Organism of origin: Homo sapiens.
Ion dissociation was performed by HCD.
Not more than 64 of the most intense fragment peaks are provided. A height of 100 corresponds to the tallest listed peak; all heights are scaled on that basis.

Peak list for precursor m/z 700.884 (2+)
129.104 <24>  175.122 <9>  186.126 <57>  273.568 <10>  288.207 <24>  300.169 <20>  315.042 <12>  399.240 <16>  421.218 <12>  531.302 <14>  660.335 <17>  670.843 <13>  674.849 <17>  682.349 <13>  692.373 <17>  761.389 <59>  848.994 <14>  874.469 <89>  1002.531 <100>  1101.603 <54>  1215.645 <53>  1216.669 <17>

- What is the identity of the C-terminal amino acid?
  Arginine [R].

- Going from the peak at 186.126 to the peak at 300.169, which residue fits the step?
  A residue mass of 114.043, that of asparagine (N), matches the observed gap of 114.043.

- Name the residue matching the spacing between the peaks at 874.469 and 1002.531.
  Observed 128.062, residue mass 128.059, matched to glutamine (Q).

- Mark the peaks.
  - y1 +R, 175.122
- y2 +I, 288.207
- y4 +NE, 531.302
- y5 +E, 660.335
- y6 +T, 761.389
- y7 +L, 874.469
- y8 +Q, 1002.531
- y9 +V, 1101.603
- y10 +N, 1215.645
- b2 +GK, 186.126
- b3 +N, 300.169
- b4 +V, 399.240
- parent-17^2, 692.373

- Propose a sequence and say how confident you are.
  GKNVQLTENEIR
How sure: high, 99%